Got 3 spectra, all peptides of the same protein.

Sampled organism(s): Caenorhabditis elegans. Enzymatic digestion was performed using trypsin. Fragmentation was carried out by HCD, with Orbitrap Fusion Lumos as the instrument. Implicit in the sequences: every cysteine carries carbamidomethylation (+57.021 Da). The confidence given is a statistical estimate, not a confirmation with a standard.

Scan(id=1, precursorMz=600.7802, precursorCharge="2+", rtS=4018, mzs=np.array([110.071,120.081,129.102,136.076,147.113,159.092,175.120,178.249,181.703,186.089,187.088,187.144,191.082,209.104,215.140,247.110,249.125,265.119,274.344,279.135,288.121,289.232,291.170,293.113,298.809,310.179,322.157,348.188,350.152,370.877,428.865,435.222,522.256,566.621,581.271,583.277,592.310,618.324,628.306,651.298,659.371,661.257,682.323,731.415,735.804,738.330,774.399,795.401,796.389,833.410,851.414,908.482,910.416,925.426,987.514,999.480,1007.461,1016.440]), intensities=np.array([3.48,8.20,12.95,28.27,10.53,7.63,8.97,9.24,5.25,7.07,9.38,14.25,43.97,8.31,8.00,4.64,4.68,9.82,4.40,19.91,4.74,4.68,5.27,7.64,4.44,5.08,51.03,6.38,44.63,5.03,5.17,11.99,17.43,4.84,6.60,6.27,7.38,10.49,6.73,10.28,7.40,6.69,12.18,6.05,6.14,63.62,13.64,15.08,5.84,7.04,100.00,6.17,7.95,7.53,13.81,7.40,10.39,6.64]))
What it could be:
- YWLSESSGSGK (0.99)
Explained peaks:
147.113  y1
291.170  y3
348.188  y4
435.222  y5
522.256  y6
651.298  y7
738.330  y8
851.414  y9
350.152  b2
129.102  y1-18
833.410  y9-18
322.157  a2
136.076  immonium Y
159.092  immonium W

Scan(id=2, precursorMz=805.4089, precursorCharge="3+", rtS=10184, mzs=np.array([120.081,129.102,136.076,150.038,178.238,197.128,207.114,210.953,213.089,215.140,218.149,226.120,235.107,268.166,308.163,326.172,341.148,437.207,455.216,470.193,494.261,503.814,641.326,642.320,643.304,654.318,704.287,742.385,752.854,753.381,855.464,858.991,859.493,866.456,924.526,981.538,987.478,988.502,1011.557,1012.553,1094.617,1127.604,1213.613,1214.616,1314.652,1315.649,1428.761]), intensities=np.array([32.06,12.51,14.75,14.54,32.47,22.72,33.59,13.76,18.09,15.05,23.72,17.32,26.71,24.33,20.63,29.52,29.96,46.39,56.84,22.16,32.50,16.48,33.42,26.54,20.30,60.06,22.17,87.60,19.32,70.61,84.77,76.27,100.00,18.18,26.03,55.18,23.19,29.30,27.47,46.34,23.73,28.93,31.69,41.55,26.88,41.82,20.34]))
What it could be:
- FSPAGDEIAVLTSDGVITFFEAK (0.99)
Explained peaks:
218.149  y2
494.261  y4
641.326  y5
742.385  y6
855.464  y7
1011.557  y9
1213.613  y11
1314.652  y12
235.107  b2
704.287  b7
987.478  b10
129.102  y1-18
207.114  a2
226.120  internal PAG
341.148  internal PAGD
120.081  immonium F
1214.616  y11 M+1
1315.649  y12 M+1

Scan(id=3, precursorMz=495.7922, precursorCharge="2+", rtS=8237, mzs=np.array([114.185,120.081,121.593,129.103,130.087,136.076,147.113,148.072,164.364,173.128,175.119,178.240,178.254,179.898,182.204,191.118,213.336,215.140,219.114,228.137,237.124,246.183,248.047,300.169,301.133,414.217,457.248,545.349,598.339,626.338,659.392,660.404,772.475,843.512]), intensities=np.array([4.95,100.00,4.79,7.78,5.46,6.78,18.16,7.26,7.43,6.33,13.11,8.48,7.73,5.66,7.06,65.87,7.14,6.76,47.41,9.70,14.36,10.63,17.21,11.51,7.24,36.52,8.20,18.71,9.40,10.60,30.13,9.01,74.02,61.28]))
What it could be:
- FALNWLVK (0.99)
Explained peaks:
147.113  y1
246.183  y2
545.349  y4
659.392  y5
772.475  y6
843.512  y7
219.114  b2
129.103  y1-18
130.087  y1-17
191.118  a2
228.137  internal LN
300.169  internal WL
301.133  internal NW
414.217  internal LNW
120.081  immonium F

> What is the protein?
Periodic tryptophan protein 2 homolog (F55F8.3, P91341).

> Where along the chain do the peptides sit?
YWLSESSGSGK (262-272), FSPAGDEIAVLTSDGVITFFEAK (534-556), FALNWLVK (856-863).

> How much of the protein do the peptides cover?
The coverage comes to 42 of 910 residues, or 5%.